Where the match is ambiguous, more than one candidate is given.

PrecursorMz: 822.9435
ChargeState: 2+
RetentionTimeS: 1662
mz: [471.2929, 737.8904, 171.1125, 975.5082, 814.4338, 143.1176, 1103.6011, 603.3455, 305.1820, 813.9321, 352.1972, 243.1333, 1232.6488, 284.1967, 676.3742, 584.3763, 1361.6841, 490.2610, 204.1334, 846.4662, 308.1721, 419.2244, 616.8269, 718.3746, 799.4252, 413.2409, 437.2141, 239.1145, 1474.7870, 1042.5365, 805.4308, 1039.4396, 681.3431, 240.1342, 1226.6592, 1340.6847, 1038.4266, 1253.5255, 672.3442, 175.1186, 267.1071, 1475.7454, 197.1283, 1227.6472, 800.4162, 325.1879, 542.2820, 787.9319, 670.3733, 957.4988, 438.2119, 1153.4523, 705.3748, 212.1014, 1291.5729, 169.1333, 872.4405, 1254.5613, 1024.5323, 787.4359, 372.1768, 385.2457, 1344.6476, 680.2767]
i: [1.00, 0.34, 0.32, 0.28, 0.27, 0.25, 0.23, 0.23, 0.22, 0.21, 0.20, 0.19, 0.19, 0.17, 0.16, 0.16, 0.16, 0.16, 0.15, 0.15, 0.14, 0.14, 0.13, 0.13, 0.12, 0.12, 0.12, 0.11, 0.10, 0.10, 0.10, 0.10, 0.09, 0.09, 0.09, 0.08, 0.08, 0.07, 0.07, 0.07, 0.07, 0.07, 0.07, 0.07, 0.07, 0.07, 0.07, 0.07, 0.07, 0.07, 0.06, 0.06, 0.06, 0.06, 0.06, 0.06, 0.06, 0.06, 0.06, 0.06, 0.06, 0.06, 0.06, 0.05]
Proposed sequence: AVLEEKEKDLANTGK
Estimated confidence: 99%
Elemental formula: C70H121N19O26
Calculated monoisotopic mass: 1643.8730 Da
Explained intensity: 59%
Identified fragments:
y2 +GK	204.1334
y3 +T	305.1820
y4 +N	419.2244
y5 +A	490.2610
y6 +L	603.3455
y7 +D	718.3746
y8 +K	846.4662
y9 +E	975.5082
y10 +K	1103.6011
y11 +E	1232.6488
y11 2+	616.8269
y12 +E	1361.6841
y12 2+	681.3431
y13 +L	1474.7870
y13 2+	737.8904
b2 +AV	171.1125
b3 +L	284.1967
b4 +E	413.2409
b5 +E	542.2820
b6 +K	670.3733
b7 +E	799.4252
b9 +KD	1042.5365
b11 +LA	1226.6592
y9-H2O	957.4988
y12-NH3	1344.6476
y12-H2O 2+	672.3442
b9-H2O	1024.5323
a2	143.1176
a4	385.2457
p-H2O 2+	813.9321
p-NH3 2+	814.4338
internal LE	243.1333
internal LEE	372.1768
Probably mixed in: VAHEPVAPPEDKESESEAKVDGETASDSESR/4 at m/z 821.38, with y1 175.1186, b3 308.1721, b4 437.2141, y10 1038.4266, y11 1153.4523

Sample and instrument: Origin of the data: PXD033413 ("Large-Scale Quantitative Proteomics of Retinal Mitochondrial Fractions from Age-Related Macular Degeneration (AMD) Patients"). The sample is from Homo sapiens. Sample details: material: retinal pigment epithelium, organelle-enriched fraction; clinical group: no AMD (Minnesota Grading System stage 1). Cleavage enzyme: trypsin. Data were collected on Orbitrap Fusion Lumos.